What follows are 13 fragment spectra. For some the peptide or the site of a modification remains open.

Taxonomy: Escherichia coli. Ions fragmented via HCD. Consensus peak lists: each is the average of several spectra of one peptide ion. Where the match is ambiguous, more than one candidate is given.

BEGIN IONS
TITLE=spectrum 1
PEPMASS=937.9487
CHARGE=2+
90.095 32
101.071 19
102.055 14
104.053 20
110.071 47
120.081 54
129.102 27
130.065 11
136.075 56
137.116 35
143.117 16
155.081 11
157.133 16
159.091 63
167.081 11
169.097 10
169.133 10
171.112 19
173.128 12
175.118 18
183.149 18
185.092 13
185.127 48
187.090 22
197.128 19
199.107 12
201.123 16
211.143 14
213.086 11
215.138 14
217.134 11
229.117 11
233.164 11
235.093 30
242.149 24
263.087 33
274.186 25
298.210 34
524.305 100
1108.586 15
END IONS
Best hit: MMLFDEPTSALDPELR[+10.0083]
Certainty: fairly high, 90%
Identified fragments: imm. E at 102.055, imm. M at 104.053, imm. F at 120.081, y(1) at 185.127, a(2) at 235.093, b(2) at 263.087, y(2) at 298.210, y(4) at 524.305, y(10) at 1108.586

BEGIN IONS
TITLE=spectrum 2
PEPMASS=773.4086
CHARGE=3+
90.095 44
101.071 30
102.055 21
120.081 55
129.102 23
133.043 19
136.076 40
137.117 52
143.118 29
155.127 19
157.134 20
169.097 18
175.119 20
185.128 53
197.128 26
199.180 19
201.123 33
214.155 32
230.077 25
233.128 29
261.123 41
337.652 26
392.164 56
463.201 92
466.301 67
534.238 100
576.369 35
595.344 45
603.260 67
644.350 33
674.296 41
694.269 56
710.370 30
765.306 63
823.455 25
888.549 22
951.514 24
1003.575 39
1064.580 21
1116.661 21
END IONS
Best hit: DEVADLEAAGIGIIQIDEPALR[+10.0083]
Certainty: fairly high, 90%
Identified fragments: imm. Q at 101.071, imm. E at 102.055, y(1) at 185.128, y(4) at 466.301, y(5) at 595.344, y(6) at 710.370, y(7) at 823.455, y(8) at 951.514

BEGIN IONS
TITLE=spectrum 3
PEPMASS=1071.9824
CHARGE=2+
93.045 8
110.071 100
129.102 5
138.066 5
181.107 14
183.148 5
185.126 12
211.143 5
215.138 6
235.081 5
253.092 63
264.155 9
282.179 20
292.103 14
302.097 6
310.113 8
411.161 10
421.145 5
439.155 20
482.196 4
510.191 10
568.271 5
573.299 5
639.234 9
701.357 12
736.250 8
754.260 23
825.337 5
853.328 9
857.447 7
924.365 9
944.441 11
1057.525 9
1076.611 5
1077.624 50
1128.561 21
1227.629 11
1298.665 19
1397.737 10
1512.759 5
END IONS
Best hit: HDGEAEDVAVALNEQ[+0.9840]YQ[+0.9840]PR
Certainty: low, 40%
Alternatives: HDGEAEDVAVALN[+0.9840]EQ[+0.9840]YQPR - very low, 25%; HDGEAEDVAVALN[+0.9840]EQYQ[+0.9840]PR - very low, 25%
Identified fragments for the leading candidate: imm. H at 110.071, internal AL at 185.126, b(2)-H2O at 235.081, b(2) at 253.092, b(3)-H2O at 292.103, internal DGE at 302.097, b(3) at 310.113, a(4) at 411.161, b(4)-H2O at 421.145, b(4) at 439.155, a(5) at 482.196, b(5) at 510.191, b(6) at 639.234, b(7)-H2O at 736.250, b(7) at 754.260, a(8) at 825.337, b(8) at 853.328, b(9) at 924.365

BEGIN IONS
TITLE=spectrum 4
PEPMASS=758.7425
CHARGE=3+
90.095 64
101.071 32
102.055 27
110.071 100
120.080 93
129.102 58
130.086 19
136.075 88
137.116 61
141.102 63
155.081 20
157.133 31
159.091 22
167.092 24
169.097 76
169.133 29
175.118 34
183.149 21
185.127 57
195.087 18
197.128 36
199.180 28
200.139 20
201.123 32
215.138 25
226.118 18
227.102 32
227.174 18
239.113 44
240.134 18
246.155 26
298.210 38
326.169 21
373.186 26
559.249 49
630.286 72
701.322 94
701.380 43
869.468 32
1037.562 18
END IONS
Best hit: [+14.0157]-FGQGEVAPVVAPAPAPAPEVQTK
Certainty: low, 60%
Alternatives: another sequence or form - low, 40%
Identified fragments: imm. Q at 101.071, imm. E at 102.055, imm. F at 120.080, y(1)-H2O at 129.102, y(1)-NH3 at 130.086, y(6) at 701.380, y(8) at 869.468, y(10) at 1037.562

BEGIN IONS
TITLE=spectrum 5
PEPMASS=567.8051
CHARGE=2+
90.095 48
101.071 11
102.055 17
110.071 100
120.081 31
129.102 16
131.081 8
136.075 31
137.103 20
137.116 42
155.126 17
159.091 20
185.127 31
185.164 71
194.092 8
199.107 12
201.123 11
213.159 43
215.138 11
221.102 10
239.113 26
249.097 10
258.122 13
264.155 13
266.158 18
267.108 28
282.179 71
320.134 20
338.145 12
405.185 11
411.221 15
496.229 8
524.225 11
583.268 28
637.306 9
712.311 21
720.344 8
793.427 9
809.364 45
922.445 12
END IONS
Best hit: IVLPEGDEPR[+10.0083]
Certainty: high, 99%
Identified fragments: imm. E at 102.055, y(1) at 185.127, a(2) at 185.164, b(2) at 213.159, y(2) at 282.179, y(7)^2 at 405.185, y(3) at 411.221, y(5) at 583.268, y(6) at 712.311, y(7) at 809.364, y(8) at 922.445

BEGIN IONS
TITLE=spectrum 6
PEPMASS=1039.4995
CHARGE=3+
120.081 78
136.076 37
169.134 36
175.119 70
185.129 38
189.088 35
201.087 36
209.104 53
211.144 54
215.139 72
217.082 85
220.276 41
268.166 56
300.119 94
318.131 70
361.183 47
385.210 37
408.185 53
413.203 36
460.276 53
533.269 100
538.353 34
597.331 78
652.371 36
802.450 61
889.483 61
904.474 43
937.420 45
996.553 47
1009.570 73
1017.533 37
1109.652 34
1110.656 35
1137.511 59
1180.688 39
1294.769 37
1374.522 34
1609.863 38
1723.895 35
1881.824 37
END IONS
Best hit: [+45.9877]-HEIISEAEAEVAEIQEQFQSGLVTAGER
Certainty: low, 60%
Alternatives: another sequence or form - low, 40%
Identified fragments: imm. F at 120.081, y(1) at 175.119, y(3) at 361.183, y(5) at 533.269, y(8) at 802.450, y(9) at 889.483, b(8)-H2O at 937.420, y(10) at 1017.533

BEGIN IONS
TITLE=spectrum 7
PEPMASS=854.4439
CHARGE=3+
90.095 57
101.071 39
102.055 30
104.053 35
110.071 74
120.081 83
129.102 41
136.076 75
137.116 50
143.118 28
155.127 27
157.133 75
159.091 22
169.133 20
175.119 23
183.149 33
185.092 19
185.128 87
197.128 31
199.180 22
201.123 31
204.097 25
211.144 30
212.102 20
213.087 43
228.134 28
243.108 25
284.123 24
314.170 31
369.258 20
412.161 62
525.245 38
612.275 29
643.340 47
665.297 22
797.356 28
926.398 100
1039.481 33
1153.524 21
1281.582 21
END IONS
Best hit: ALEVADK[+8.0142]ANPDMSAMVEGIELTLK[+8.0142]
Certainty: low, 60%
Alternatives: another sequence or form - low, 40%
Identified fragments: imm. E at 102.055, imm. M at 104.053, y(1)-H2O at 137.116, y(1) at 155.127, a(2) at 157.133, b(2) at 185.128, b(3) at 314.170, y(3) at 369.258

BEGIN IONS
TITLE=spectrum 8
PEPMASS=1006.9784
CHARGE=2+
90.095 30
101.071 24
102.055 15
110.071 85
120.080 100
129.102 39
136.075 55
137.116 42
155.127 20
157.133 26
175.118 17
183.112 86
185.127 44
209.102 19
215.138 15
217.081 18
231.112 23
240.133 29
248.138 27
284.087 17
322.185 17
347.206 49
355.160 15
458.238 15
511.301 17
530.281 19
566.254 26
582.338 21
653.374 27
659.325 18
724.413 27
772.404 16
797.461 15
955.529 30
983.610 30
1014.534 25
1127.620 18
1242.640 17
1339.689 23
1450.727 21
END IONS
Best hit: VMGDYTDIEIIEAH[+57.0215]HR[+57.0215]
Certainty: very low, 20%
Alternatives: VMGDYTDIEIIEAHH[+57.0215]R[+57.0215] - very low, 20%; another sequence or form - low, 60%
Identified fragments for the leading candidate: imm. E at 102.055, imm. H at 110.071, imm. Y at 136.075, b(2) at 231.112, b(13) at 1450.727

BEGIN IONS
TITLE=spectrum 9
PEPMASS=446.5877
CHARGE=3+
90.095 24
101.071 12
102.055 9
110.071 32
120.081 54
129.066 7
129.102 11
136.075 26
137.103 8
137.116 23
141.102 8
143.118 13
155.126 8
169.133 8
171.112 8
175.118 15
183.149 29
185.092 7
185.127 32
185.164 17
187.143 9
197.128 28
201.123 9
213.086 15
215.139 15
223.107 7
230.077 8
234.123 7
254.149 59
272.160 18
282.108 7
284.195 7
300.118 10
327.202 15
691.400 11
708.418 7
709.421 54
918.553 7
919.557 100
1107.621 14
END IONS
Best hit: LTGM[+15.9949]PIPLNSLR[+10.0083]
Certainty: fairly high, 90%
Identified fragments: y(1) at 185.127, a(2) at 187.143, b(2)-H2O at 197.128, internal SL at 201.123, b(2) at 215.139, b(3)-H2O at 254.149, b(3) at 272.160, y(6) at 709.421, y(8) at 919.557

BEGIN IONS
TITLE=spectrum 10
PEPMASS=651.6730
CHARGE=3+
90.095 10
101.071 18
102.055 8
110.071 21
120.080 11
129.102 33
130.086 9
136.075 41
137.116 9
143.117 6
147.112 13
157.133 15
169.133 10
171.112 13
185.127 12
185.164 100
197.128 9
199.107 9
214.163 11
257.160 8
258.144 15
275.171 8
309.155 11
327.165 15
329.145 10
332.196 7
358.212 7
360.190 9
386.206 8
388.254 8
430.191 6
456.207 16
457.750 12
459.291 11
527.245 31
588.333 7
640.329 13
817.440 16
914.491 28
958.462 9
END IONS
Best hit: C[+57.0215]GHMGGKVLVPTQEAIQK
Certainty: fairly high, 90%
Identified fragments: imm. Q at 101.071, imm. E at 102.055, imm. H at 110.071, y(1)-H2O at 129.102, y(1)-NH3 at 130.086, y(1) at 147.112, y(2)-H2O at 257.160, y(2)-NH3 at 258.144, y(2) at 275.171, internal PTQ-H2O at 309.155, internal PTQ at 327.165, internal QEA at 329.145, y(3) at 388.254, internal TQEA at 430.191, internal PTQE at 456.207, y(8)^2 at 457.750, y(4) at 459.291, internal PTQEA at 527.245, y(5) at 588.333, internal PTQEAI at 640.329, y(7) at 817.440, y(8) at 914.491

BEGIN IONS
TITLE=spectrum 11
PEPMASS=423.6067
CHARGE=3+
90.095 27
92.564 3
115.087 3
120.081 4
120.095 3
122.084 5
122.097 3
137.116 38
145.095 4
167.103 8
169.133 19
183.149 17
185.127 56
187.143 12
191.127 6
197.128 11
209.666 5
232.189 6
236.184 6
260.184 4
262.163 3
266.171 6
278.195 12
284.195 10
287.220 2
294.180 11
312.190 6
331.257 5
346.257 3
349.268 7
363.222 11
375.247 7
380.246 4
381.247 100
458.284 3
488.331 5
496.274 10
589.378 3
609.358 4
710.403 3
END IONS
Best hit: VK[+8.0142]LPLTLDPVR[+10.0083]
Certainty: high, 99%
Identified fragments: internal PV-CO at 169.133, y(1) at 185.127, y(3)^2 at 191.127, internal PV at 197.128, b(2) at 236.184, y(2) at 284.195, internal PLT-H2O at 294.180, internal PLT at 312.190, b(3)-H2O at 331.257, b(3) at 349.268, y(3) at 381.247, y(4) at 496.274, y(5) at 609.358, y(6) at 710.403

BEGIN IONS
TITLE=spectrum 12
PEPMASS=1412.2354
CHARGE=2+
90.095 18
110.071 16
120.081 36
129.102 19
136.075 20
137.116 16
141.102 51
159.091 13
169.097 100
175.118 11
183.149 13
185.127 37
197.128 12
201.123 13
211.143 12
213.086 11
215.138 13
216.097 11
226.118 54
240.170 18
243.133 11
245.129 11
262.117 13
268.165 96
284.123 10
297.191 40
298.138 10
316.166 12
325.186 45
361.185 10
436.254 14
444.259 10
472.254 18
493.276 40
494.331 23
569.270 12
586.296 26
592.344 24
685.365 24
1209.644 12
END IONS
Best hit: AGIPAGVFNVVTGS[+27.9949]AGAVGNELTSNPLVR[+27.9949]
Certainty: very low, 20%
Alternatives: AGIPAGVFNVVTGSAGAVGNELTS[+27.9949]NPLVR[+27.9949] - very low, 20%; YPQLTIRVSGYAVRFNSLTPEQQR - very low, 15%; AGIPAGVFNVVT[+27.9949]GSAGAVGNELTSNPLVR[+27.9949] - very low, 10%; another sequence or form - very low, 35%
Identified fragments for the leading candidate: imm. F at 120.081, y(11)-H2O at 1209.644

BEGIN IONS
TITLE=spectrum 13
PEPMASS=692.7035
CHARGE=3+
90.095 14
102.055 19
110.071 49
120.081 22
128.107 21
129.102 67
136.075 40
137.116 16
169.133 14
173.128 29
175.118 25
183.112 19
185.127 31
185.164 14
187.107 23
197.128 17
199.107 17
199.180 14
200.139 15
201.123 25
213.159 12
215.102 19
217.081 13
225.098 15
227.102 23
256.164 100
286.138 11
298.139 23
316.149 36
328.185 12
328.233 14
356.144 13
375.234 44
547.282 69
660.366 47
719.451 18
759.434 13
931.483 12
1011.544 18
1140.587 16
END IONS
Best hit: VTDVLLASHENTAQIIDAR[+10.0083]
Certainty: fairly high, 90%
Identified fragments: imm. E at 102.055, imm. H at 110.071, a(2) at 173.128, b(2)-H2O at 183.112, y(1) at 185.127, b(2) at 201.123, y(2) at 256.164, b(3)-H2O at 298.139, b(3) at 316.149, internal DVL at 328.185, y(9) at 1011.544, y(10) at 1140.587